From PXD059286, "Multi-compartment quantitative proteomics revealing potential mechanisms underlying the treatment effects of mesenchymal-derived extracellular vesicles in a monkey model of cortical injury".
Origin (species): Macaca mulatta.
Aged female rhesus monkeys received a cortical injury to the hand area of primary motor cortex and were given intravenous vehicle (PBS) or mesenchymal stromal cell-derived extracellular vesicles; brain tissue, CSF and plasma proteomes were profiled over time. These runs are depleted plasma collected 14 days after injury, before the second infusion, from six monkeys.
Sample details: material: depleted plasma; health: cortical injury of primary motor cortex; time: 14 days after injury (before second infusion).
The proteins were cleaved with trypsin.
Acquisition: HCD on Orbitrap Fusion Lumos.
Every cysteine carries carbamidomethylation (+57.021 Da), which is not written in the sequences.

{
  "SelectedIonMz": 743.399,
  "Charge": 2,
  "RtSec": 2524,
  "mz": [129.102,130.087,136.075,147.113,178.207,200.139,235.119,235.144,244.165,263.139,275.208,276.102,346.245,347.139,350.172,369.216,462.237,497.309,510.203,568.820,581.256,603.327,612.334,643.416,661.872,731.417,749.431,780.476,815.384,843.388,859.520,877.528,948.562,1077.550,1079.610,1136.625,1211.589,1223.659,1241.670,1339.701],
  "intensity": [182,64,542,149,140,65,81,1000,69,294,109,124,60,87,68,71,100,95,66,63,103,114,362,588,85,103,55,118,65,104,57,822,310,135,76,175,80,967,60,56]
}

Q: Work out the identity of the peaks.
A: 129.10 y1-H2O; 130.09 y1-NH3; 136.08 imm Y; 147.11 y1; 200.14 internal-AK; 235.12 internal-PH; 235.14 a2; 263.14 b2; 275.21 y2; 276.10 internal-SGM; 346.25 y3; 347.14 internal-SGMA; 350.17 b3; 369.22 internal-PSLA; 497.31 internal-PSLAK; 568.82 y11++; 603.33 y12-H2O++; 612.33 y12++; 643.42 y6; 661.87 y13++; 780.48 y7; 815.38 a8; 843.39 b8; 859.52 y8-H2O; 877.53 y8; 948.56 y9; 1079.61 y10; 1136.63 y11; 1211.59 b12; 1223.66 y12; 1339.70 b13

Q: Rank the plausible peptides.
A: {"YVSGMAPHPSLAKK": "99%"}

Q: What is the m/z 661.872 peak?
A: Ion: y13++. m/z: 661.872. Corresponds to the last 13 residues (VSGMAPHPSLAKK), charge 2+.

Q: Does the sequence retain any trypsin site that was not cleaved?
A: n = 1; after K13.